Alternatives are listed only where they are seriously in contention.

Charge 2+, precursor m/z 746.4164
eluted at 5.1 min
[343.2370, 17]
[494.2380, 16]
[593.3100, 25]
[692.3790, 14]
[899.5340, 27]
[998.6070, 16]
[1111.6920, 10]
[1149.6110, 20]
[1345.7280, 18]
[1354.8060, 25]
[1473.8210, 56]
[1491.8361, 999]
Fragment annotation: 343.2370 [y3+ +PVK]; 899.5340 [y8+]; 998.6070 [y9+ +V]; 1111.6920 [y10+ +L]; 494.2380 [b5+]; 593.3100 [b6+ +V]; 692.3790 [b7+ +V]; 1149.6110 [b11+]; 1345.7280 [b13+ +PV]; 1491.8361 [precursor+]
Ranked matches: {"HGDALVVNSQKPVK": 0.90}
Modifications: none | Mass error: -1.5 ppm | Bond coverage: 6 of 13 | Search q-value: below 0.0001 | Neutral mass: 1490.818 Da | Residues whose order the peaks leave open: H1-A4, N8-K11, P12-V13

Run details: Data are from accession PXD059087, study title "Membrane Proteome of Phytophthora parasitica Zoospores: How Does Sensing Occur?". Organism: Phytophthora nicotianae. Experimental condition: material: zoospore flagella membrane fraction; time: zoospore stage; medium: V8 liquid medium, then 2% water agar for 7 days, zoospores released in water; extract: membrane-enriched (Mem-PER), SDS-PAGE gel band in-gel tryptic digest. Cleaved with trypsin. Measurements were performed with timsTOF Pro as the instrument.